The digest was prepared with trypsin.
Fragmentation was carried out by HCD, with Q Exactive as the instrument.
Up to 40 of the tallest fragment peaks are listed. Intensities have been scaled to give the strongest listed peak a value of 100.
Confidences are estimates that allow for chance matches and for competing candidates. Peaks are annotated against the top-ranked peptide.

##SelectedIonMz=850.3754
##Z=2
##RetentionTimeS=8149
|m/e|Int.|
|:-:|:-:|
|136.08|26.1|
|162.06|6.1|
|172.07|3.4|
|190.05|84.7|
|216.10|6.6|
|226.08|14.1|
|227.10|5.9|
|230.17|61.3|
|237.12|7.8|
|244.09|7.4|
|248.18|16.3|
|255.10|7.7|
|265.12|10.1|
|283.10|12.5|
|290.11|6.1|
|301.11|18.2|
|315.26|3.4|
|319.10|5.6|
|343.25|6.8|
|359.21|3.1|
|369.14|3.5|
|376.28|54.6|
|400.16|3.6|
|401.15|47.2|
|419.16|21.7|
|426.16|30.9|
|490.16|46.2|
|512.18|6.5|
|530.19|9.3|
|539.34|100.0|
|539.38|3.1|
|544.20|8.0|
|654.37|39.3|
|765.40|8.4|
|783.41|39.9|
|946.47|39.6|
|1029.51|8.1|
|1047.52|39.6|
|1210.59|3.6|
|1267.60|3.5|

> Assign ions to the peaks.
y(1) 376.28, y(2) 539.34, y(3) 654.37, y(4) 783.41, y(5) 946.47, y(6) 1047.52, y(7) 1210.59, y(8) 1267.60, b(1) 190.05, b(2) 319.10, b(4) 490.16, y(4)-H2O 765.40, y(6)-H2O 1029.51, b(2)-CH4SO 255.10, b(3)-CH4SO 369.14, b(4)-CH4SO 426.16, a(1) 162.06, internal-NG 172.07, internal-EN-CO 216.10, internal-EN-H2O 226.08, internal-YT-CO 237.12, internal-EN 244.09, internal-YT 265.12, internal-ENG-H2O 283.10, internal-ENG 301.11, imm. Y 136.08, whole tag 230.17

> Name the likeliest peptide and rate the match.
[Acetyl]-M[Oxidation]ENGYTYEDYK[TMT6plex]
ID confidence: secure
Lower-ranked matches: none

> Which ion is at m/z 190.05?
m/z 190.05 is b(1): the first residue (M), charge 1+.

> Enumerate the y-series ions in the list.
y1, y2, y3, y4, y5, y6, y7 and y8.

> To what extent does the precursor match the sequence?
The theoretical m/z is 850.3716, which gives an error of +4.5 ppm.

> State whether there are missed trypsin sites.
None present.